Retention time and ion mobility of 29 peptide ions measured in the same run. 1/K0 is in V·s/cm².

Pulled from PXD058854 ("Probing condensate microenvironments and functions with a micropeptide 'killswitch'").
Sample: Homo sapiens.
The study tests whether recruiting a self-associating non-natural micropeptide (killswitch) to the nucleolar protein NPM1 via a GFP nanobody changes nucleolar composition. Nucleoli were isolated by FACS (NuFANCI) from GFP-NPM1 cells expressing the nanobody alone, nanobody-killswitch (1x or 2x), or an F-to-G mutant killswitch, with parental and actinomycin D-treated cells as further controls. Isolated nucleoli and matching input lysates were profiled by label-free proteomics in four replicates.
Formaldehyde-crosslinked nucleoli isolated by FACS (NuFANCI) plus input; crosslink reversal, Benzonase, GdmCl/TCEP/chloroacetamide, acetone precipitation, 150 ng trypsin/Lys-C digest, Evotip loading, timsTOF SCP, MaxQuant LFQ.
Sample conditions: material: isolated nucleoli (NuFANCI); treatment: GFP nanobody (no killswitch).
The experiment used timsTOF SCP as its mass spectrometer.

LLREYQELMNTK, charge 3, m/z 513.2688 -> 1/K0 0.773, RT 31.9 min
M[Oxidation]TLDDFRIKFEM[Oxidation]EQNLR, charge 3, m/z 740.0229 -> 1/K0 0.946, RT 38.9 min
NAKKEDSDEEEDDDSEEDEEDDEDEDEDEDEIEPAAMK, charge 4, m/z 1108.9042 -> 1/K0 0.975, RT 24.3 min
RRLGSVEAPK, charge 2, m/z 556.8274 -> 1/K0 0.875, RT 12.0 min
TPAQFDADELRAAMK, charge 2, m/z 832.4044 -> 1/K0 1.094, RT 34.9 min
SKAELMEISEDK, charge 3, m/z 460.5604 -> 1/K0 0.731, RT 23.2 min
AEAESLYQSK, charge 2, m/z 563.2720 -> 1/K0 0.882, RT 16.1 min
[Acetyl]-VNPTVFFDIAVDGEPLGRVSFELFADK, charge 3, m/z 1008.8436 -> 1/K0 1.094, RT 64.6 min
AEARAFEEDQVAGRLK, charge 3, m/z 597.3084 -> 1/K0 0.871, RT 23.1 min
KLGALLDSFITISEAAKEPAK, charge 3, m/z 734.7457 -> 1/K0 0.992, RT 51.9 min
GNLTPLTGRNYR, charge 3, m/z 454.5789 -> 1/K0 0.739, RT 21.4 min
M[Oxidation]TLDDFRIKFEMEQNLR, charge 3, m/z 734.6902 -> 1/K0 0.956, RT 42.2 min
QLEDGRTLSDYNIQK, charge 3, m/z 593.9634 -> 1/K0 0.834, RT 25.2 min
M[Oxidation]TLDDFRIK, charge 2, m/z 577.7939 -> 1/K0 0.913, RT 29.0 min
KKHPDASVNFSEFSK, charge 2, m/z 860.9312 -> 1/K0 1.057, RT 22.1 min
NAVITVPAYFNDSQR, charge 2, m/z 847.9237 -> 1/K0 1.071, RT 40.8 min
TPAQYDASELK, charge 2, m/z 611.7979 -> 1/K0 0.901, RT 19.5 min
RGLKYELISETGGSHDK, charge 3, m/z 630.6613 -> 1/K0 0.914, RT 21.3 min
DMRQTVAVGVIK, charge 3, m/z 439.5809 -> 1/K0 0.731, RT 29.2 min
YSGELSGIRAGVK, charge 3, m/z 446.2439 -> 1/K0 0.786, RT 23.0 min
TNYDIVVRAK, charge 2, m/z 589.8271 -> 1/K0 0.924, RT 22.0 min
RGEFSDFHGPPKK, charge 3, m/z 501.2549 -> 1/K0 0.787, RT 15.5 min
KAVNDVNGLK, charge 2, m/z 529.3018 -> 1/K0 0.856, RT 13.1 min
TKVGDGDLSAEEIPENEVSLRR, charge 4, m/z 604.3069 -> 1/K0 0.878, RT 30.8 min
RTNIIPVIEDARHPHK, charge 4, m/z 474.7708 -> 1/K0 0.742, RT 23.3 min
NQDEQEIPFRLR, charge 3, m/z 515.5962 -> 1/K0 0.802, RT 33.0 min
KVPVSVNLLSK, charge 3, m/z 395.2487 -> 1/K0 0.722, RT 31.6 min
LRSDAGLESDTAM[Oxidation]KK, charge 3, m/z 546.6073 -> 1/K0 0.864, RT 12.5 min
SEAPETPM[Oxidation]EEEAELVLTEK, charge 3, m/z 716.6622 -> 1/K0 0.928, RT 38.5 min